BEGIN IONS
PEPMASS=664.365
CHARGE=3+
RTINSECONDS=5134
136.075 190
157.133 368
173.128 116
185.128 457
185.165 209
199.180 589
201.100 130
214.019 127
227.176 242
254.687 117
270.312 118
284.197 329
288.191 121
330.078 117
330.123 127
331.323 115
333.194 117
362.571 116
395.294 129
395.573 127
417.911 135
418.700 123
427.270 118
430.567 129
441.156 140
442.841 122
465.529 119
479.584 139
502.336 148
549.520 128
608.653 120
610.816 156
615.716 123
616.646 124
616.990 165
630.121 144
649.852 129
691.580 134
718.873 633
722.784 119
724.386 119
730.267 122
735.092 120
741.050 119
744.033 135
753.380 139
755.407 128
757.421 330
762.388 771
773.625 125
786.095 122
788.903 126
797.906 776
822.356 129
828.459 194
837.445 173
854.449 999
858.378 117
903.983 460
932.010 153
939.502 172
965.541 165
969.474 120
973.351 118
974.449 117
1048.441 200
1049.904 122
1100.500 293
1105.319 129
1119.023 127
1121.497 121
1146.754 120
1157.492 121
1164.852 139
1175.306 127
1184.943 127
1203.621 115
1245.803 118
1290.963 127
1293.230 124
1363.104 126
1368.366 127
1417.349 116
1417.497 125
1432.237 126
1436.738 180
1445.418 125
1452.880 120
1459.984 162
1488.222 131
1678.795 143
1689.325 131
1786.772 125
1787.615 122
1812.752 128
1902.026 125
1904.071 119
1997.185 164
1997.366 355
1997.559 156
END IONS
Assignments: 502.336 y4+ | 837.445 y7+ | 965.541 y8+ | 1436.738 y13+ | 718.873 y13++ | 762.388 y14++ | 797.906 y15++ | 854.449 y16++ | 903.983 y17++ | 939.502 y18++ | 185.128 b2+ | 284.197 b3+ | 753.380 y14-H2O++ | 788.903 y15-H2O++ | 157.133 a2+ | 136.075 immonium Y
Top candidate: LAVLASPSTADKGYDLTIR
Confidence: high
Lower-ranked matches: none in contention
Modified residues: none | Share of listed intensity explained: 33% | Bonds covered: 9 of 18 | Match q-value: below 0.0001 | Protein: Uncharacterized protein (CHLRE_16g685573v5, A8JBB0) | Location: 320-338 | Protein's organism: Chlamydomonas reinhardtii | Observed mass: 1990.073 Da | Order not shown by the fragments: P7-D11, G13-D15, L16-R19

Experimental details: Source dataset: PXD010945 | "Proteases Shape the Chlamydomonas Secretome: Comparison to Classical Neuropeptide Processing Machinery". The sample was prepared from Chlamydomonas reinhardtii. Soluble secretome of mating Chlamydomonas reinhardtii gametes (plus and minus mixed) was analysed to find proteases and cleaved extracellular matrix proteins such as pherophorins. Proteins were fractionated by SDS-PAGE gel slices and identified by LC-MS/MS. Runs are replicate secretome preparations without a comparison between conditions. The sample: material: soluble secretome of mating gametes; extract: SDS-PAGE gel slice, tryptic digest. The protein sample was treated with trypsin for digestion. Acquired on Orbitrap Fusion.